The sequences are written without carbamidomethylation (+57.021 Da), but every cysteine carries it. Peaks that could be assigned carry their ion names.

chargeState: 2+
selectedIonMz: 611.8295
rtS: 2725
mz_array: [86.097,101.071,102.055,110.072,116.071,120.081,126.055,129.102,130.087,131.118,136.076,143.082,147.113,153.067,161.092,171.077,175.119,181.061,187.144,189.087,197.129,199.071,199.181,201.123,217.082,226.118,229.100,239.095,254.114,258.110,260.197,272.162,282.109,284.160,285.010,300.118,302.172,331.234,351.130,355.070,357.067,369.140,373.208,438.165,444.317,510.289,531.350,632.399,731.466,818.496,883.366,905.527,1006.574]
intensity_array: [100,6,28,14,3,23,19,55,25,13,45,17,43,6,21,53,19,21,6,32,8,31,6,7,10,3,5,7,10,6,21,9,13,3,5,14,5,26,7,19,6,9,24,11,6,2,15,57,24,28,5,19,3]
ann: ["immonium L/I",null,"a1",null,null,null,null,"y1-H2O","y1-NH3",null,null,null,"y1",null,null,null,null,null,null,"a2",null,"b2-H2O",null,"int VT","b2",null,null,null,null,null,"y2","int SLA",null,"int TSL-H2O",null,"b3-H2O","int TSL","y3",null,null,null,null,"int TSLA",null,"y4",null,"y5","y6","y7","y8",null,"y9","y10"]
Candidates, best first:
1) ESTSSVTSLAIK (prob. 99%)
Chemical formula: C51H91N13O21 | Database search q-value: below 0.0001 | Observed mass: 1221.644 Da | Residues whose order the peaks leave open: E1-S2

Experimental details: Sample origin: Arabidopsis thaliana. For digestion, trypsin was used. What were the spectra measured on? Q Exactive.